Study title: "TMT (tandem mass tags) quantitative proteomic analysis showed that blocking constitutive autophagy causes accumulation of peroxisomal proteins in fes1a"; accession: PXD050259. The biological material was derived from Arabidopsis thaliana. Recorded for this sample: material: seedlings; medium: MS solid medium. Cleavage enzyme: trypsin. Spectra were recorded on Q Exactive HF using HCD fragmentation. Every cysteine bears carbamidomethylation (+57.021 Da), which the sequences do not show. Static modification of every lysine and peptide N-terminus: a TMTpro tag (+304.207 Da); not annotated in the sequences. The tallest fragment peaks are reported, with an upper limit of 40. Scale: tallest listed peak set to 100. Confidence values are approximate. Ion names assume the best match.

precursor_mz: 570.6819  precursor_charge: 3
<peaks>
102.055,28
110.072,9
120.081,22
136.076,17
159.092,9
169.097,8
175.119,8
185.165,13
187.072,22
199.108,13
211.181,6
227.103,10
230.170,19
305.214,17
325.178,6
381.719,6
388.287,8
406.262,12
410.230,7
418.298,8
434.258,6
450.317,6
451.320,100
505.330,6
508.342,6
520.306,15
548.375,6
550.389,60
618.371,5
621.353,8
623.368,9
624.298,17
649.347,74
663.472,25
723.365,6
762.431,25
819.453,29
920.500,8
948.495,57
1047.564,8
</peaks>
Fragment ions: 451.320 = y1 +K | 550.389 = y2 +V | 663.472 = y3 +L | 406.262 = b1 +T | 520.306 = b2 +N | 649.347 = b3 +E | 762.431 = b4 +L | 819.453 = b5 +G | 948.495 = b6 +E | 1047.564 = b7 +V | 621.353 = a3 | 920.500 = a6 | 187.072 = int(GE) | 102.055 = E immonium | 305.214 = intact tag
Top candidate: TNELGEVLVK
ID confidence: high
Chemical formula: C64[13C]14H134N14[15N]4O23
Precursor mass error: +1.1 ppm
Intensity explained: 67%
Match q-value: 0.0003
Order not shown by the fragments: none